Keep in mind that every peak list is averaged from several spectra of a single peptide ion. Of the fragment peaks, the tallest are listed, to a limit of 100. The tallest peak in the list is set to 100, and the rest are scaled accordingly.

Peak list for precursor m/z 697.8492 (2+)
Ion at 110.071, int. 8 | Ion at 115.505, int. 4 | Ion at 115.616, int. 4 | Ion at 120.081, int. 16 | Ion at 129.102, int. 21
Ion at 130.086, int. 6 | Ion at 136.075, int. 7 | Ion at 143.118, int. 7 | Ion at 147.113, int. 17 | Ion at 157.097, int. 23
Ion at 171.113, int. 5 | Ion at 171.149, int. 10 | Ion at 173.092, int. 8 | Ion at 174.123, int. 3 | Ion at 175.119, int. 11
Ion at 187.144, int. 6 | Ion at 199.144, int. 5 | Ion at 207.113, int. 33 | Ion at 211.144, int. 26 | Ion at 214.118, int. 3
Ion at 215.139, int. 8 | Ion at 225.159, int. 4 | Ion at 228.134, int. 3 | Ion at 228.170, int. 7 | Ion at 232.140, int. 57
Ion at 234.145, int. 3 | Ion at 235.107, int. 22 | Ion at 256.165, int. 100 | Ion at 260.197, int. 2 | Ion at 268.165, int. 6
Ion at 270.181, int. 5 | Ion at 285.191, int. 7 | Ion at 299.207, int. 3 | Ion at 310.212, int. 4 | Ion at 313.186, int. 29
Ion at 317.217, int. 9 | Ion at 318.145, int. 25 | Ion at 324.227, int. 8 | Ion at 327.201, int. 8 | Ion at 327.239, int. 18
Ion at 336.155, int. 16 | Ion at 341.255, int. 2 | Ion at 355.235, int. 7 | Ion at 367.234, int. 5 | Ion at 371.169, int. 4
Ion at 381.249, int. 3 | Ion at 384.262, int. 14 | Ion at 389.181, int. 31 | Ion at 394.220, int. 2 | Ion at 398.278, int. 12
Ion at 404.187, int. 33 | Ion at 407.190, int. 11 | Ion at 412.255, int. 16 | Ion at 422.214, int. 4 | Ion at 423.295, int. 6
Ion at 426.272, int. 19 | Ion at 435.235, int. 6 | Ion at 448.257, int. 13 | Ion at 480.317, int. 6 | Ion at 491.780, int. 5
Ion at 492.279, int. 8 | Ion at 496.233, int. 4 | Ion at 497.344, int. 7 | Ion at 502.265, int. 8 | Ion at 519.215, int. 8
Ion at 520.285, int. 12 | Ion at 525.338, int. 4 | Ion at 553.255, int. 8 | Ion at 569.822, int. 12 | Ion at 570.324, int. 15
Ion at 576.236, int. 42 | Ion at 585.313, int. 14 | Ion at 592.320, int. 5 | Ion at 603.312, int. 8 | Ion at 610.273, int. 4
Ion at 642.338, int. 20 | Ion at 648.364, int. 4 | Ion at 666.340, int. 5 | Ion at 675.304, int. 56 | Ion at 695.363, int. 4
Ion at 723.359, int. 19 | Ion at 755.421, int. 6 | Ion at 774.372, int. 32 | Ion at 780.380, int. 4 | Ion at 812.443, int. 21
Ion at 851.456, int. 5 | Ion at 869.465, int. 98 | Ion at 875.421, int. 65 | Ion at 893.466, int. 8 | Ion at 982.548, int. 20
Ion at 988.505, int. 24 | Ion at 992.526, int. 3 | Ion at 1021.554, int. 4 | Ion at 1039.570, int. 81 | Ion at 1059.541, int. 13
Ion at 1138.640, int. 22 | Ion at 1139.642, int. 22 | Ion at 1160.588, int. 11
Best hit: SFTALTVVGDGN[Deamidated]GR, probability 99%
PTMs: deamidation on N12
Chemical formula: C59H95N17O22
Theoretical neutral mass: 1393.6838 Da
Intensity explained: 42%
Backbone bonds with an ion: 11 of 13
Stretches of unproven order: S1-F2, G11-N12
Fragment assignments: [(120.081, "imm. F"), (175.119, "y1"), (207.113, "a2"), (232.140, "y2"), (235.107, "b2"), (256.165, "int. VVG"), (318.145, "b3-H2O"), (336.155, "b3"), (389.181, "b4-H2O"), (404.187, "y4"), (407.190, "b4"), (502.265, "b5-H2O"), (519.215, "y5"), (576.236, "y6"), (603.312, "b6-H2O"), (675.304, "y7"), (774.372, "y8"), (875.421, "y9"), (988.505, "y10"), (1059.541, "y11"), (1160.588, "y12")]

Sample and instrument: Sample source (organism): Escherichia coli. MS/MS fragmentation: HCD.